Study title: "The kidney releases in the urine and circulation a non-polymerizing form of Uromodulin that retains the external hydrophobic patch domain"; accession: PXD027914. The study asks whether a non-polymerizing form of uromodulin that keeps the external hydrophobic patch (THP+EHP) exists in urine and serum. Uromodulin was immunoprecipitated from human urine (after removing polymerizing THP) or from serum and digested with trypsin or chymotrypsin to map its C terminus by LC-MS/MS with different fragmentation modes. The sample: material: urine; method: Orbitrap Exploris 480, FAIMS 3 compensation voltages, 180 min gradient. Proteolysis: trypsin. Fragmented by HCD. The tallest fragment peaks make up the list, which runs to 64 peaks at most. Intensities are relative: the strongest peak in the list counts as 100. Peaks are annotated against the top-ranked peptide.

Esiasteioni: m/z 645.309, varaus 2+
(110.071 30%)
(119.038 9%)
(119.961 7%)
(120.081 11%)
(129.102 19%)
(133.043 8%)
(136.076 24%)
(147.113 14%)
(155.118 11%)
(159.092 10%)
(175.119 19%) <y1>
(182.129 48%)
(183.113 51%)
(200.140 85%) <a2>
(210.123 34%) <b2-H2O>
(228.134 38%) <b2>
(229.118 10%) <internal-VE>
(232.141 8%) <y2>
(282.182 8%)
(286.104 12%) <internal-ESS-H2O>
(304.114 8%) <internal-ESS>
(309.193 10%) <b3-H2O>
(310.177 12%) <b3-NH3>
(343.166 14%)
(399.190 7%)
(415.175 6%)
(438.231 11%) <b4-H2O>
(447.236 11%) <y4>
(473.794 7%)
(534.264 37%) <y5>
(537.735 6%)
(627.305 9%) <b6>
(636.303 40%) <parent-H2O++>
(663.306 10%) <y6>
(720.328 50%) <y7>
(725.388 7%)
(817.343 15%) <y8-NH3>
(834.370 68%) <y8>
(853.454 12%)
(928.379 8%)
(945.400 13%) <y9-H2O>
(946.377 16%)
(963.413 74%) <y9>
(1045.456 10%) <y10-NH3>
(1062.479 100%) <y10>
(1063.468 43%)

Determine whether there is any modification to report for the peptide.
No, none to report.

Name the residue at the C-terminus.
Residue: arginine (R).

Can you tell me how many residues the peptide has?
Peptide length = 12 residues.

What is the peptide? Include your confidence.
QVVENGESSQGR
Est. probability: 99%

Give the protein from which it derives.
Uromodulin (UMOD, P07911), residues 536 to 547.

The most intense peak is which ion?
mz=1062.479; ion=y10; description=the last 10 residues (VENGESSQGR), charge 1+

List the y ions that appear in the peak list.
y1, y2, y4, y5, y6, y7, y8, y9 and y10.